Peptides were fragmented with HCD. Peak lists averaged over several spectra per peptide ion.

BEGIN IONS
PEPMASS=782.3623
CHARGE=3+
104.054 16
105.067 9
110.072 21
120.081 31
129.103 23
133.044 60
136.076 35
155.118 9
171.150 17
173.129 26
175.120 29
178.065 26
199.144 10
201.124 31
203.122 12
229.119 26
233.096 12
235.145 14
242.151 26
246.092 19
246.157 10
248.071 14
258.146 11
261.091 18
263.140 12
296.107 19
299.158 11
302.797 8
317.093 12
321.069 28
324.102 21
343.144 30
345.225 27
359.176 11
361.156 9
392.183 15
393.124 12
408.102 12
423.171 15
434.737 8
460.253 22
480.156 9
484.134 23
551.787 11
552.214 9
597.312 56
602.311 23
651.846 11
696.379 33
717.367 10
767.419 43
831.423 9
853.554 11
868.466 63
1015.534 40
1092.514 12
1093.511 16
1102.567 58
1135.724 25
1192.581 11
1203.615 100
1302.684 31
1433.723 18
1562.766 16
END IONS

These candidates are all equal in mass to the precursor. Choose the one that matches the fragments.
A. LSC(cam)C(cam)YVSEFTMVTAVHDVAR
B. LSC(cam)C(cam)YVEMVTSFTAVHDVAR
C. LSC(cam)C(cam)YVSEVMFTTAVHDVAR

Select B (LSC(cam)C(cam)YVEMVTSFTAVHDVAR). b and y ions with a match: 14 for A, 23 for B and 14 for C.

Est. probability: 99%
Interpreted peaks:
| m/z | ion |
|---|---|
| 175.120 | y1 +R |
| 246.157 | y2 +A |
| 345.225 | y3 +V |
| 460.253 | y4 +D |
| 597.312 | y5 +H |
| 299.158 | y5(2+) |
| 696.379 | y6 +V |
| 767.419 | y7 +A |
| 868.466 | y8 +T |
| 434.737 | y8(2+) |
| 1015.534 | y9 +F |
| 1102.567 | y10 +S |
| 551.787 | y10(2+) |
| 1203.615 | y11 +T |
| 602.311 | y11(2+) |
| 1302.684 | y12 +V |
| 651.846 | y12(2+) |
| 1433.723 | y13 +M |
| 717.367 | y13(2+) |
| 1562.766 | y14 +E |
| 831.423 | y15(2+) +V |
| 201.124 | b2 +LS |
| 361.156 | b3 +C(cam) |
| 343.144 | b3-18 |
| 173.129 | a2 |
| 229.119 | int VE |
| 233.096 | int EM-28 |
| 235.145 | int YV-28 |
| 248.071 | int SC(cam) |
| 261.091 | int EM |
| 263.140 | int YV |
| 296.107 | int C(cam)Y-28 |
| 321.069 | int C(cam)C(cam) |
| 324.102 | int C(cam)Y |
| 392.183 | int YVE |
| 408.102 | int SC(cam)C(cam) |
| 423.171 | int C(cam)YV |
| 484.134 | int C(cam)C(cam)Y |
| 552.214 | int C(cam)YVE |
| 104.054 | immonium M |
| 110.072 | immonium H |
| 120.081 | immonium F |
| 133.044 | immonium C(cam) |
| 136.076 | immonium Y |